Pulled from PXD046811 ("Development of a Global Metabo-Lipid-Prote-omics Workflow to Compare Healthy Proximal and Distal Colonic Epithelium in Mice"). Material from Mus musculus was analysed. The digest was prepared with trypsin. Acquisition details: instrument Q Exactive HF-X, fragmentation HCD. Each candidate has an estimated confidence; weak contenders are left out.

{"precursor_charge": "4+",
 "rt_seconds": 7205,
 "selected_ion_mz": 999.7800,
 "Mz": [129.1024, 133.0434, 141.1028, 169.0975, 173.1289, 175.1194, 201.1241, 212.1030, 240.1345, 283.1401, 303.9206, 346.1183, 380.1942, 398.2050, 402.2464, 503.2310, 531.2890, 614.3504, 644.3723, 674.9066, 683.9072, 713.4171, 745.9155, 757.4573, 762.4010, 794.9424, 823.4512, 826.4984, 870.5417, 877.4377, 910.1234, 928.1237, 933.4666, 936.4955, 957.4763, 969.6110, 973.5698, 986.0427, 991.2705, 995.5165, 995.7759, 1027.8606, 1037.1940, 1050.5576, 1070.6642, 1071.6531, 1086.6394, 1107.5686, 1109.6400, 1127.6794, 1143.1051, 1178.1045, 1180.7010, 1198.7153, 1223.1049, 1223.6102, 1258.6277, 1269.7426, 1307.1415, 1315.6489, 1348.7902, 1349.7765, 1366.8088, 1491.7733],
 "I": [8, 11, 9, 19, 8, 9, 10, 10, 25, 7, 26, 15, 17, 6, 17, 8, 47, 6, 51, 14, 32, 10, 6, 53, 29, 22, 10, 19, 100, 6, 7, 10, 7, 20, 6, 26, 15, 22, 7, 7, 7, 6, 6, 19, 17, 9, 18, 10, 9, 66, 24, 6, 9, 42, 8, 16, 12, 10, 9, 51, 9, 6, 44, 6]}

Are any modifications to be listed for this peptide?
Yes, report carbamidomethylation on C13 and carbamidomethylation on C22.

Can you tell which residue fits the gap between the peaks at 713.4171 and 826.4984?
Gap 113.0813: leucine or isoleucine (L/I), residue mass 113.0841.

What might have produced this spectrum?
* SLLGKDVLFLKDC[+57.0215]VGPEVENAC[+57.0215]ANPAAGTVILLENLR, probability 99%

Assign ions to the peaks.
mz,ion
133.0434,immonium C(cam)
141.1028,int PA-CO
169.0975,int PA
173.1289,a2
175.1194,y1
201.1241,b2
212.1030,int NP
240.1345,int PAA
283.1401,int ANP
346.1183,int NAC[+57.0215]
398.2050,int PAAGT
402.2464,y3
503.2310,int KDC[+57.0215]V
531.2890,y4
614.3504,b6
644.3723,y5
674.9066,y13-H2O^2+
683.9072,y13^2+
713.4171,b7
757.4573,y6
762.4010,b21^3+
794.9424,b14^2+
823.4512,b15^2+
826.4984,b8
870.5417,y7
877.4377,b24^3+
933.4666,b26^3+
936.4955,b17^2+
969.6110,y8
973.5698,b9
986.0427,b18^2+
995.5165,precursor-NH3^4+
995.7759,precursor-NH3^4+ M+1
1050.5576,b19^2+
1070.6642,y9
1107.5686,b20^2+
1127.6794,y10
1143.1051,b21^2+
1180.7010,y11-H2O
1198.7153,y11
1223.1049,b22^2+
1223.6102,b22^2+ M+1
1258.6277,b23^2+
1269.7426,y12
1307.1415,b24-NH3^2+
1315.6489,b24^2+
1348.7902,y13-H2O
1349.7765,y13-NH3
1366.8088,y13

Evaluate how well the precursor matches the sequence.
The m/z calculates to 999.7788, so the error is +1.2 ppm.

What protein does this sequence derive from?
Phosphoglycerate kinase 1 (Pgk1, P09411), residues 87 to 123.

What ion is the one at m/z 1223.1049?
mz=1223.1049; ion=b22^2+; description=the first 22 residues (SLLGKDVLFLKDCVGPEVENAC), charge 2+

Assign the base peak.
Peak at m/z 870.5417, assigned y7: the last 7 residues (ILLENLR), charge 1+.